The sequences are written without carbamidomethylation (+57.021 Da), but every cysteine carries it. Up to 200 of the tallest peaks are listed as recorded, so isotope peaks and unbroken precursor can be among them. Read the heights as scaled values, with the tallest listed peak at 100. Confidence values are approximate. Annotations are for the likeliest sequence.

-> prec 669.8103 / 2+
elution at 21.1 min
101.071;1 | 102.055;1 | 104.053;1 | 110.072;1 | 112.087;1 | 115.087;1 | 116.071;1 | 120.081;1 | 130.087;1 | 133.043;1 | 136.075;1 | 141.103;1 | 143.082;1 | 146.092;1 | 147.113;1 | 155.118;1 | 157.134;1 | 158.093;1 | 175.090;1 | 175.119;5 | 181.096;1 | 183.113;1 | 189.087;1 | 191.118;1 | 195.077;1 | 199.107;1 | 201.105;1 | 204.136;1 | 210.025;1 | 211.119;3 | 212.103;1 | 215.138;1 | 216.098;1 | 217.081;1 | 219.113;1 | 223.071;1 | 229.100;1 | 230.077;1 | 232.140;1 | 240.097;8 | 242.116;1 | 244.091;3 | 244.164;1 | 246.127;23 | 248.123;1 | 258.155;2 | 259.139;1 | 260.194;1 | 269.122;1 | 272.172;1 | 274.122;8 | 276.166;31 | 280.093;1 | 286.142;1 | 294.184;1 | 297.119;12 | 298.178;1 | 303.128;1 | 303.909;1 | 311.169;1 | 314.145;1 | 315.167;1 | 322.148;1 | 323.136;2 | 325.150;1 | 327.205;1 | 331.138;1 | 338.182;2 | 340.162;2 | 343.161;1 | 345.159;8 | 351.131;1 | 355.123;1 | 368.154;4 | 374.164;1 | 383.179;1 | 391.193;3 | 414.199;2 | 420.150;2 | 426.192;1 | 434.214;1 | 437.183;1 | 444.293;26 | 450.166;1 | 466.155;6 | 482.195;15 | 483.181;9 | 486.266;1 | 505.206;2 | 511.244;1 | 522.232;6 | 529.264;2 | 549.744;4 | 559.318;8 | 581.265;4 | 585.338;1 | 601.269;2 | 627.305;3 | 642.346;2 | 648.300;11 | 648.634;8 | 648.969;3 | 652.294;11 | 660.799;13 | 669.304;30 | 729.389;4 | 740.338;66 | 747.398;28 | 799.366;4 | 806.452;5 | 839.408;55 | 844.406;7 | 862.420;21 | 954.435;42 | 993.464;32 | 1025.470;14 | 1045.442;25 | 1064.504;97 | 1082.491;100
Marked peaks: 175.119: y1 | 276.166: y2 | 391.193: y3 | 522.232: y4 | 740.338: y6 | 839.408: y7 | 954.435: y8 | 1025.470: y9 | 1082.491: y10 | 314.145: b3 | 158.093: y1-17 | 258.155: y2-18 | 259.139: y2-17 | 374.164: y3-17 | 505.206: y4-17 | 240.097: b2-17 | 297.119: b3-17 | 368.154: b4-17 | 482.195: b5-18 | 483.181: b5-17 | 581.265: b6-18 | 799.366: b8-18 | 1045.442: b10-18 | 101.071: a1 | 660.799: p-18^2+ | 189.087: internal DT-28 | 191.118: internal AF-28 | 217.081: internal DT | 219.113: internal AF | 244.091: internal GAD | 286.142: internal ADV | 343.161: internal GADV | 104.053: Imm-M | 112.087: Imm-R-17 | 120.081: Imm-F
Leading candidate: QQGADVAFMDTR
Conf.: almost certain
Modifications: none | Formula: C55H87N17O20S | Monoisotopic mass: 1337.6034 Da | Precursor error: +2.0 ppm | Matched intensity: 52% | Bonds covered: 9 of 11 | Measured neutral mass: 1337.606 Da | Stretches of unproven order: A7-F8

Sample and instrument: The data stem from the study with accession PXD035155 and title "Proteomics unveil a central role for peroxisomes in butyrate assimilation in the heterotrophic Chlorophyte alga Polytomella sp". Organism(s): Polytomella sp. SAG 198.80. Conditions of this sample: strain: SAG 198.80; material: cells; medium: HAP medium with acetate (1 gC/L); time: exponential growth phase. Digested with trypsin. What were the spectra measured on? Q Exactive HF.